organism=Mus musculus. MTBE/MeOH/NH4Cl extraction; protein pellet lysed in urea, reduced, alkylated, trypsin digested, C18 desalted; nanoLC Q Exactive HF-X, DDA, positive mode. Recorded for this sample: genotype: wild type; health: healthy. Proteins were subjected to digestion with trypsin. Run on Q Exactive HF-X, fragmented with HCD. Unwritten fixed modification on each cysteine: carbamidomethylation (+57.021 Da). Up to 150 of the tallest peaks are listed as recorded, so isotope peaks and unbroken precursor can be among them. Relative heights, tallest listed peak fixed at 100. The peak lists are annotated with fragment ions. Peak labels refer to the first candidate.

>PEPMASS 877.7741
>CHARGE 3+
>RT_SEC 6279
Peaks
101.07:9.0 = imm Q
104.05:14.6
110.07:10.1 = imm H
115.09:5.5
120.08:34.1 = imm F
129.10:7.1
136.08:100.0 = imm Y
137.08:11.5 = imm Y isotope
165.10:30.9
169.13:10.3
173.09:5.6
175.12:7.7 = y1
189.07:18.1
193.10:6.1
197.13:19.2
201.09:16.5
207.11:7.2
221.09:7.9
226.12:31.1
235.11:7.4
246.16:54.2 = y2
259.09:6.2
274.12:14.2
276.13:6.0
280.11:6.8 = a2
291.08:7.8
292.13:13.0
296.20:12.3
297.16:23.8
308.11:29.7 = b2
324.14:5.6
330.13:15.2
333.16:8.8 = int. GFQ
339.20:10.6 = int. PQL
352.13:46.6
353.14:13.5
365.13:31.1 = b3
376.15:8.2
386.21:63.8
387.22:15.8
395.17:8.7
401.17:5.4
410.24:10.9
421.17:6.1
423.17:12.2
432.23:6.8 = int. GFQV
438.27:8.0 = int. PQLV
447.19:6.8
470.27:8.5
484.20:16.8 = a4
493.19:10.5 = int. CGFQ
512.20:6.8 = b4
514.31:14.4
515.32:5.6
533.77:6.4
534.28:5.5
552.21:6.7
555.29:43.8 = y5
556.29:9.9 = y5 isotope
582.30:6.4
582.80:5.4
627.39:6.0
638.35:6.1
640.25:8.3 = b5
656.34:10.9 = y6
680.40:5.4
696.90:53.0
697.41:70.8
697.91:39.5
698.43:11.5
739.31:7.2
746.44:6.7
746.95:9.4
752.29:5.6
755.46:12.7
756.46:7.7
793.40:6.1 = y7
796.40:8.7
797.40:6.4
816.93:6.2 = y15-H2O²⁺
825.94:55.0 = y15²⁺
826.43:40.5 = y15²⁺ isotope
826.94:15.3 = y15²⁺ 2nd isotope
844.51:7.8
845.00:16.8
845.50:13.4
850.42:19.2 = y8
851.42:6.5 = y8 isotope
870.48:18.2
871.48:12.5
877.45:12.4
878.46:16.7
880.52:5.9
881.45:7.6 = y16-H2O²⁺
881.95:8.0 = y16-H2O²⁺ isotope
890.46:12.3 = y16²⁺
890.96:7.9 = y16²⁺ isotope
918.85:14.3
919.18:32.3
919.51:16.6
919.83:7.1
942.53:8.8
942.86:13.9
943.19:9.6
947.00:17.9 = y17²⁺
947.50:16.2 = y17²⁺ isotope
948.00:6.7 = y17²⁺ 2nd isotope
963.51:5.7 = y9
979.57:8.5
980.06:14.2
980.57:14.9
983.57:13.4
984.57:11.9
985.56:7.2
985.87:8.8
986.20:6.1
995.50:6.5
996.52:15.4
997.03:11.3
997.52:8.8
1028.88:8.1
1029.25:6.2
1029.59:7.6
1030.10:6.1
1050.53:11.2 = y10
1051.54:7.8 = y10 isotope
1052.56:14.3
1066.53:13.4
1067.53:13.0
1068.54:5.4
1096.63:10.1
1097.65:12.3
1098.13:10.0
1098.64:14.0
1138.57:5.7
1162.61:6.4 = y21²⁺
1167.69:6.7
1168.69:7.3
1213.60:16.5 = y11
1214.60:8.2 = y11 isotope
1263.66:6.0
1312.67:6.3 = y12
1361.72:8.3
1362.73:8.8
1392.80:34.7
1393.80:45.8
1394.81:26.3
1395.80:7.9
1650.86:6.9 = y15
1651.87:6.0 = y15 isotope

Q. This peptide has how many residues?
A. Peptide length = 23 residues.

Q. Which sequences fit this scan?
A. FCGFQVLEPQLVYSIGHTPPDAR
Match confidence: confident, 99%
Alternative assignments: none

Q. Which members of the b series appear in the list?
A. b2, b3, b4 and b5.

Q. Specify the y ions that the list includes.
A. y1, y2, y5, y6, y7, y8, y9, y10, y11, y12, y15, y16, y17 and y21.

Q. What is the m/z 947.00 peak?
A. The signal at m/z 947.00 corresponds to y17²⁺, namely the last 17 residues (LEPQLVYSIGHTPPDAR), charge 2+.

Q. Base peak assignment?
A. At m/z 136.08 the ion is imm Y, which denotes the immonium ion of tyrosine.